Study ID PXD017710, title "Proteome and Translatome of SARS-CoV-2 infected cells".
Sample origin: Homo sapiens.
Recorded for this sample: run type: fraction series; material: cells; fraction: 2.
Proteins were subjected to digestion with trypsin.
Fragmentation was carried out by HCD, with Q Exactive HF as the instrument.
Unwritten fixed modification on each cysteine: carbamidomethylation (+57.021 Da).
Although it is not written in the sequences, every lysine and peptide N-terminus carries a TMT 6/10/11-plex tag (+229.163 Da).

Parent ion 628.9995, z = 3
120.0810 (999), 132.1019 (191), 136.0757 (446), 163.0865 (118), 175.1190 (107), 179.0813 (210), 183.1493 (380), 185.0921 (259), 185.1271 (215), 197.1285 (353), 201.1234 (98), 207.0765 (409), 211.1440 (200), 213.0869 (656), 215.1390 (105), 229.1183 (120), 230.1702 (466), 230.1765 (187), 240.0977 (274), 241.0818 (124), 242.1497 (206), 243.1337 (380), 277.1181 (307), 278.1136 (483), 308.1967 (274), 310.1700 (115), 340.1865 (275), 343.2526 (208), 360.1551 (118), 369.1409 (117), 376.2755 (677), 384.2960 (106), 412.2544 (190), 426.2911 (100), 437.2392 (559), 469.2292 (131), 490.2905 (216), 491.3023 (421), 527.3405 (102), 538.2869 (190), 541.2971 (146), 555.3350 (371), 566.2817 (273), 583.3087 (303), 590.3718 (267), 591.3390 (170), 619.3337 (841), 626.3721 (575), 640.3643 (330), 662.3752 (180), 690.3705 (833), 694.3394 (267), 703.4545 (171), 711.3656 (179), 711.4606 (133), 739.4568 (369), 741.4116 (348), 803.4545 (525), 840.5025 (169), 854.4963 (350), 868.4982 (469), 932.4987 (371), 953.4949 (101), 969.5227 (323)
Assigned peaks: 132.1019 y1, 230.1702 whole tag, 242.1497 y2-18, 243.1337 y2-17, 308.1967 int. PPL, 340.1865 int. LEP, 343.2526 b1, 426.2911 b2-64, 437.2392 int. LEPP, 469.2292 int. PLEE, 490.2905 b2, 555.3350 b3-64, 566.2817 int. PPLEE, 591.3390 a3, 619.3337 b3, 626.3721 b4-64, 662.3752 a4, 690.3705 b4, 694.3394 int. PPLEEQ, 739.4568 b5-64, 803.4545 b5, 868.4982 b6-64, 932.4987 b6, 953.4949 y8
Candidate: LM(ox)EALEPPLEEQQI
Match probability: 99%
Next best: none
Chemical formula: C80[13C]4H138N17[15N]O28S
Backbone bonds with an ion: 7 of 13
Protein's organism: Homo sapiens
Measured neutral mass: 1883.977 Da